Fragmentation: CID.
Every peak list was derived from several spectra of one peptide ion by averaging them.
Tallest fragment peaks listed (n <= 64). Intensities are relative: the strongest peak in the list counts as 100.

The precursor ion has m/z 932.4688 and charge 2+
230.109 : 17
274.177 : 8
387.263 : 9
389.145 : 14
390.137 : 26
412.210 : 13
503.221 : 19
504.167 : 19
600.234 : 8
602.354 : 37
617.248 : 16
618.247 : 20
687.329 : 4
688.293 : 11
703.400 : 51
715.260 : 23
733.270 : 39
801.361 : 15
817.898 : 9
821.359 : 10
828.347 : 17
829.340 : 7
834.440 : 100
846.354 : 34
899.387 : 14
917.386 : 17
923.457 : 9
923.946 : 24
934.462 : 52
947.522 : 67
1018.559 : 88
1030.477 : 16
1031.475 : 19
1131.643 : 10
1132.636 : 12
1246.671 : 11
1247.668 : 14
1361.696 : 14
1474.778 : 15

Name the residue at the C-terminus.
Arginine (R).

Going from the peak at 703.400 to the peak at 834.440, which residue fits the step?
For a gap of 131.040, the match is methionine (M), with residue mass 131.040.

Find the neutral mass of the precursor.
Mass (neutral) 1862.923 Da, computed as (m/z − 1.00728) × 2.

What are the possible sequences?
TQC[+57.0215]LDDIAIMTGGTLVR
Reliability: very strong
Also possible: none close

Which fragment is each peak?
| m/z | ion |
|---|---|
| 387.263 | y(3) +LVR |
| 602.354 | y(6) +GGT |
| 703.400 | y(7) +T |
| 834.440 | y(8) +M |
| 947.522 | y(9) +I |
| 1018.559 | y(10) +A |
| 1131.643 | y(11) +I |
| 1246.671 | y(12) +D |
| 1361.696 | y(13) +D |
| 1474.778 | y(14) +L |
| 817.898 | y(15)++ +C[+57.0215] |
| 230.109 | b(2) +TQ |
| 390.137 | b(3) +C[+57.0215] |
| 503.221 | b(4) +L |
| 618.247 | b(5) +D |
| 733.270 | b(6) +D |
| 846.354 | b(7) +I |
| 917.386 | b(8) +A |
| 1030.477 | b(9) +I |
| 600.234 | b(5)-H2O |
| 715.260 | b(6)-H2O |
| 828.347 | b(7)-H2O |
| 829.340 | b(7)-NH3 |
| 899.387 | b(8)-H2O |
| 923.457 | precursor-H2O++ |
| 923.946 | precursor-NH3++ |
| 389.145 | int C[+57.0215]LD |
| 504.167 | int C[+57.0215]LDD |
| 1031.475 | b(9) iso1 |
| 1132.636 | y(11) iso1 |
| 1247.668 | y(12) iso1 |

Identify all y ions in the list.
y3, y6, y7, y8, y9, y10, y11, y12, y13, y14 and y15.

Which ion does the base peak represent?
The peak at m/z 834.440 is the ion y(8), which here means the last 8 residues (MTGGTLVR), charge 1+.

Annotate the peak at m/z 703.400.
m/z 703.400 = y(7); the last 7 residues (TGGTLVR), charge 1+.

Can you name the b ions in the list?
b2, b3, b4, b5, b6, b7, b8 and b9.